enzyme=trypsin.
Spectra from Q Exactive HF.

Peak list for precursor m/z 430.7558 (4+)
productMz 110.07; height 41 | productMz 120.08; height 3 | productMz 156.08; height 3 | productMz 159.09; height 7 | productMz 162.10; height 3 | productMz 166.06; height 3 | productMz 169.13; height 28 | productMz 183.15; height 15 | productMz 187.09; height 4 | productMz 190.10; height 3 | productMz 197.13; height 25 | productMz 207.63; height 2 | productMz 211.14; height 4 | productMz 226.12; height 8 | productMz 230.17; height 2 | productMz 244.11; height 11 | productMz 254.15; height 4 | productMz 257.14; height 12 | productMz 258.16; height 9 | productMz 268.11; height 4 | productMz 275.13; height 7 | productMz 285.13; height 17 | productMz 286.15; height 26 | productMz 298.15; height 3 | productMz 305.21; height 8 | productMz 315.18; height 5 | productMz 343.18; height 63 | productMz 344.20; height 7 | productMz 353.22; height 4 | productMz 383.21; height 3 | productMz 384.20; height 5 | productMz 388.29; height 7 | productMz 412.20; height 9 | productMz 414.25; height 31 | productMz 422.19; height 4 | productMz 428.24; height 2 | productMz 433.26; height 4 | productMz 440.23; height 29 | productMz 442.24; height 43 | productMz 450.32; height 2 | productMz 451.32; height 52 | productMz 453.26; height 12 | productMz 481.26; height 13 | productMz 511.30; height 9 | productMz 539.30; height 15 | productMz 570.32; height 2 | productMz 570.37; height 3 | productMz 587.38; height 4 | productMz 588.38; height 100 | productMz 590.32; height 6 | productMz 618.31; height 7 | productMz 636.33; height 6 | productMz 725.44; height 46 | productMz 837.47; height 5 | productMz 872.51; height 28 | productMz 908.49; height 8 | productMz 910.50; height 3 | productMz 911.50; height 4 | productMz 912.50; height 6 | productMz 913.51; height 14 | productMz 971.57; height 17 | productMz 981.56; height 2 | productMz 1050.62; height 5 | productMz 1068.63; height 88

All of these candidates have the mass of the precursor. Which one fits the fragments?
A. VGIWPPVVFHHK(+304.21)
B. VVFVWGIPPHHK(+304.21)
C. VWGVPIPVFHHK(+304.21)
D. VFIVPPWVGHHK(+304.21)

C
Per candidate, the matched b and y ions number 5 for A, 3 for B, 10 for C and 3 for D.

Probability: 99%
What each peak is:
* 588.38 = y_2
* 1068.63 = y_6
* 343.18 = b_3
* 451.32 = y_1
* 725.44 = y_3
* 442.24 = b_4
* 110.07 = immonium H
* 414.25 = a_4
* 440.23 = int. WGVP
* 169.13 = int. VP-CO
* 872.51 = y_4
* 286.15 = b_2
* 197.13 = int. VP
* 971.57 = y_5
* 285.13 = int. FH
* 539.30 = b_5
* 183.15 = int. PI-CO
* 481.26 = int. PVFH
* 257.14 = int. FH-CO
* 244.11 = int. WG
* 258.16 = a_2
* 511.30 = a_5
* 305.21 = whole tag
* 618.31 = int. PVFHH
* 344.20 = int. PVF
* 275.13 = int. HH
* 159.09 = immonium W
* 384.20 = int. VFH
* 315.18 = a_3
* 211.14 = int. PI
* 422.19 = int. FHH
* 254.15 = int. GVP
* 570.37 = y_2-H2O
* 120.08 = immonium F
* 428.24 = y_4-NH3++